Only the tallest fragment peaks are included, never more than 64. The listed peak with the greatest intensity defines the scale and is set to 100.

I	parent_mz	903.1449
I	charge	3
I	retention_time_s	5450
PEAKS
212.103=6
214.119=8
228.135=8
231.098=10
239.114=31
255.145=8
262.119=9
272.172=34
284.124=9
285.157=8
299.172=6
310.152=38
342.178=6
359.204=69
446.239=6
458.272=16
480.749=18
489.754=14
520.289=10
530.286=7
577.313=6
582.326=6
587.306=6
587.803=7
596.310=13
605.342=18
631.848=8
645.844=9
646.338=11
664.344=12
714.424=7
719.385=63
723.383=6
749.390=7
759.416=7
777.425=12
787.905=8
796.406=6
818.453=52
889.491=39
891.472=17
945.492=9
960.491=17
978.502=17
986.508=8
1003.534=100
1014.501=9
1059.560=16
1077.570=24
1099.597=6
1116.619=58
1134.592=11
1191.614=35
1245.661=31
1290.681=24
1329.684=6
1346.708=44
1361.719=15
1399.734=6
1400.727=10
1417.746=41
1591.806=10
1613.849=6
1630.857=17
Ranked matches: {"THAPLGSLNSVGGVATEINAVNFVSPR": "99%"}
PTMs: none
Formula: C118H191N35O38
Explained intensity: 94%
Bond coverage: 23 of 26
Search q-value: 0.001
From protein: Photosystem II CP43 reaction center protein (psbC, P10898)
Position in protein: 385-411
Cleavage: one end was not made by the enzyme
Stretches of unproven order: T1-H2, P4-L5, P26-R27
Marked peaks:
214.119: internal-VN
228.135: internal-LN
231.098: internal-TE
239.114: b2
255.145: y2-NH3
262.119: internal-NF
272.172: y2
285.157: internal-NAV
299.172: internal-INA
310.152: b3
342.178: y3-NH3
359.204: y3
446.239: b9(2+)
458.272: y4
480.749: b10-H2O(2+)
489.754: b10(2+)
520.289: b5
530.286: b11-H2O(2+)
577.313: b6
582.326: internal-PLGSLN
587.306: b13-H2O(2+)
587.803: b13-NH3(2+)
596.310: b13(2+)
605.342: y5
645.844: b14(2+)
646.338: b7-H2O
664.344: b7
719.385: y6
759.416: b8-H2O
777.425: b8
796.406: b17(2+)
818.453: y7
889.491: y8
891.472: b9
945.492: b20(2+)
960.491: b10-H2O
978.502: b10
986.508: y9-NH3
1003.534: y9
1059.560: b11-H2O
1077.570: b11
1099.597: y10-NH3
1116.619: y10
1134.592: b12
1191.614: b13
1245.661: y11
1290.681: b14
1329.684: y12-NH3
1346.708: y12
1361.719: b15
1399.734: y13-H2O
1400.727: y13-NH3
1417.746: y13
1591.806: b17
1630.857: y16

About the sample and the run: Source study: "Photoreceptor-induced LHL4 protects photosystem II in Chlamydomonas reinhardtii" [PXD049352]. The sample under study is from Chlamydomonas reinhardtii. The protein sample was treated with trypsin for digestion. The instrument in this experiment was Orbitrap Exploris 480.